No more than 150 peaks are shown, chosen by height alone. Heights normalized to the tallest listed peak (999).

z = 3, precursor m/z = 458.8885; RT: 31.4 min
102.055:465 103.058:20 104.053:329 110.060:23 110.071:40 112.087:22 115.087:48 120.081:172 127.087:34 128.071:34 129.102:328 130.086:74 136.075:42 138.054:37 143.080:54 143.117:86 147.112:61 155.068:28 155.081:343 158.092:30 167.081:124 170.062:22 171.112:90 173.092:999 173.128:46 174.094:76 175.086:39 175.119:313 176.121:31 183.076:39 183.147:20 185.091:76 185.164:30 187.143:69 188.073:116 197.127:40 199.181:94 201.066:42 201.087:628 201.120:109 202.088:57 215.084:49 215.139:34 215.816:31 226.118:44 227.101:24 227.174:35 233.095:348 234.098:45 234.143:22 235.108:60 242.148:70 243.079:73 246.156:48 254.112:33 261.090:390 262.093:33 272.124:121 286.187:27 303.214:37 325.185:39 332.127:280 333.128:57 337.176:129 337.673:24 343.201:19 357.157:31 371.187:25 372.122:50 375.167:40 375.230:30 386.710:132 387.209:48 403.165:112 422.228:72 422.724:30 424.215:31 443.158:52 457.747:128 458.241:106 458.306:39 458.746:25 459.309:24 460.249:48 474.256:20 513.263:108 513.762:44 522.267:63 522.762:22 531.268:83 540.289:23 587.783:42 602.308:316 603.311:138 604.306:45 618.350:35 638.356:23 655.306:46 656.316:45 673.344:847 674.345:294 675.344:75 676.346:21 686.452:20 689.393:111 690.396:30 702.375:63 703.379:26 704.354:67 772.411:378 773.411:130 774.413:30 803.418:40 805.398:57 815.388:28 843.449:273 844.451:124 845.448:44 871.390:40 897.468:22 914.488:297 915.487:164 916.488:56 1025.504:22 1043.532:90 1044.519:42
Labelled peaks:
  175.12 y1+
  303.21 y2+
  531.27 y3+
  602.31 y4+
  673.34 y5+
  337.18 y5++
  772.41 y6+
  386.71 y6++
  843.45 y7+
  422.23 y7++
  914.49 y8+
  1043.53 y9+
  522.27 y9++
  587.78 y10++
  201.09 b2+
  332.13 b3+
  158.09 y1-NH3+
  286.19 y2-NH3+
  513.26 y9-H2O++
  183.08 b2-H2O+
  443.16 b4-H2O+
  173.09 a2+
  115.09 AA-CO internal
  143.08 AA internal
  143.12 AV-CO internal
  171.11 AV internal
  233.10 EM-CO internal
  242.15 AAV internal
  243.08 EM-H2O internal
  254.11 EAA-H2O internal
  261.09 EM internal
  272.12 EAA internal
  357.16 C[Nethylmaleimide]K internal
  403.17 MEAA internal
  102.06 immonium E
  104.05 immonium M
  112.09 immonium R-NH3
  103.06 immonium E isotope
  174.09 a2+ isotope
  176.12 y1+ isotope
  202.09 b2+ isotope
  234.10 EM-CO internal isotope
  262.09 EM internal isotope
  333.13 b3+ isotope
  387.21 y6++ isotope
  513.76 y9-H2O++ isotope
  603.31 y4+ isotope
  674.35 y5+ isotope
  675.34 y5+ 2nd isotope
  676.35 y5+ 3rd isotope
  773.41 y6+ isotope
  774.41 y6+ 2nd isotope
  844.45 y7+ isotope
  845.45 y7+ 2nd isotope
  915.49 y8+ isotope
  916.49 y8+ 2nd isotope
Match: AEMEAAVAAC[Nethylmaleimide]KR (confident, 99%)
Elemental formula: C56H95N17O19S2; Backbone bonds with an ion: 10 of 11; Protein: Methylmalonate-semialdehyde/malonate-semialdehyde dehydrogenase [acylating], mitochondrial (Aldh6a1, Q02253); Organism: Rattus norvegicus; Stretches of unproven order: A1-E2

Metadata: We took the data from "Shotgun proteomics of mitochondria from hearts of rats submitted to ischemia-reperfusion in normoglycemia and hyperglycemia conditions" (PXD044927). Material from Rattus norvegicus was analysed. Experimental condition: material: cardiac mitochondria; treatment: ex vivo ischemia-reperfusion; medium: hyperglycemic Krebs-Henseleit buffer. Protease for the digest: trypsin. Spectra from Q Exactive HF.